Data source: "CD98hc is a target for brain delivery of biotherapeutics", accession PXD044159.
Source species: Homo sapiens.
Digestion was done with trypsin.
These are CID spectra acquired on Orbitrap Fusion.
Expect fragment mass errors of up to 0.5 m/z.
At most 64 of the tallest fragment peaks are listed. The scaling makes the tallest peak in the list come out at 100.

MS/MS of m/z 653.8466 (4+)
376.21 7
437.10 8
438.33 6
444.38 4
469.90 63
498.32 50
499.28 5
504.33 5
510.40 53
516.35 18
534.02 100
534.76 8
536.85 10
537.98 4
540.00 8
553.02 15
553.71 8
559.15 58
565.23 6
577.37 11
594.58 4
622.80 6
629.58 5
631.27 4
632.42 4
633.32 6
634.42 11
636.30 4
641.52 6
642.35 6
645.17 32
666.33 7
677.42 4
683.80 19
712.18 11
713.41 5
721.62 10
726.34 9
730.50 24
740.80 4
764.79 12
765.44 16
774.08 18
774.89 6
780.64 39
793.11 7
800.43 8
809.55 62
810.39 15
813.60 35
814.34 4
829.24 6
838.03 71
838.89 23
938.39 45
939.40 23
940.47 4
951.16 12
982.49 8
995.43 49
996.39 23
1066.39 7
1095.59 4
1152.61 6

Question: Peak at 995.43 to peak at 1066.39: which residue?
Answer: The two peaks differ by 70.96; this matches alanine (A), residue mass 71.04.

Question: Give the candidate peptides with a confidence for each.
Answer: (tmt)-RDVVFLIDGSQSAGPEFQYVR (99%)

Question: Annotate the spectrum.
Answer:
- y3, 437.10
- y4, 565.23
- y5, 712.18
- y7, 938.39
- y7^2+, 469.90
- y8, 995.43
- y8^2+, 498.32
- y9, 1066.39
- y9^2+, 534.02
- y10^2+, 577.37
- y11^2+, 641.52
- b7^2+, 536.85
- b10^2+, 666.33
- b11^2+, 730.50
- b12^2+, 774.08
- b13^2+, 809.55
- b14^2+, 838.03
- b16^2+, 951.16
- b11-H2O^2+, 721.62
- b13-H2O^2+, 800.43
- y7 M+1, 939.40
- y8 M+1, 996.39

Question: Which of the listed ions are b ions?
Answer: b7, b10, b11, b12, b13, b14 and b16.

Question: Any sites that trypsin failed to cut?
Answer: 1 missed, following R1.

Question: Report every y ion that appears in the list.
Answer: y3, y4, y5, y7, y8, y9, y10 and y11.

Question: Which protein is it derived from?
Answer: Collagen alpha-3(VI) chain (COL6A3, P12111), residues 1232 to 1252.